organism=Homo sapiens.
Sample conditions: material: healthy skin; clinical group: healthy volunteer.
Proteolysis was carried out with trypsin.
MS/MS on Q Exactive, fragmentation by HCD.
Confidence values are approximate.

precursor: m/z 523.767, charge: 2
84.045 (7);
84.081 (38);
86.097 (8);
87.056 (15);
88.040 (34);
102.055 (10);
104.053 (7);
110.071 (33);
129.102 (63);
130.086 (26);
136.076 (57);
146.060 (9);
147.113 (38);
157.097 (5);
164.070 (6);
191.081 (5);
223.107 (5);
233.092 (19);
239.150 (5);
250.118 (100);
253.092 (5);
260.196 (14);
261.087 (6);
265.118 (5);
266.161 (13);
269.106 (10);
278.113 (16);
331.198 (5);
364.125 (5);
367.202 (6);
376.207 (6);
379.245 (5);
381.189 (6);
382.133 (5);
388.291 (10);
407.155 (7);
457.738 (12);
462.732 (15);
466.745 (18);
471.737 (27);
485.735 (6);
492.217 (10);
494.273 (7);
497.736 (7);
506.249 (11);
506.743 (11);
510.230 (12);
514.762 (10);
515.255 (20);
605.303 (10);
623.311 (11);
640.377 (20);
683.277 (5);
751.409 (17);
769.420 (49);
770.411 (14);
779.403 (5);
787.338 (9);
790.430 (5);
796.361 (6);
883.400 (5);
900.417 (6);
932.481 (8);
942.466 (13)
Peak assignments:
y1 +K	147.11
y2 +L	260.20
y3 +K	388.29
y5 +DH	640.38
y6 +E	769.42
y7 +Y	932.48
y7²⁺	466.75
b2 +NY	278.11
b3 +E	407.16
b6 +DHK	787.34
b7 +L	900.42
y1-H2O	129.10
y1-NH3	130.09
y6-H2O	751.41
y6-H2O²⁺	376.21
y7-H2O²⁺	457.74
b2-NH3	261.09
b7-NH3	883.40
a1	87.06
a2	250.12
precursor-H2O²⁺	514.76
precursor-NH3²⁺	515.26
internal DH	253.09
internal HK	266.16
internal EDH-H2O	364.13
internal HKL	379.25
internal DHK	381.19
internal EDH	382.13
internal DHKL	494.27
internal EDHK	510.23
immonium E-H2O	84.05
immonium K-NH3	84.08
immonium L/I	86.10
immonium D	88.04
immonium E	102.06
immonium H	110.07
immonium Y	136.08
ID: NYEDHKLK (0.99)
Chemical formula: C46H71N13O15
Calculated mass: 1045.5193 Da
Cleavages seen: 6 of 7
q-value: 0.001
From protein: Complement factor B (CFB, P00751)
Location: 343-350
Organism: Homo sapiens
Neutral mass: 1045.519 Da
Order not shown by the fragments: D4-H5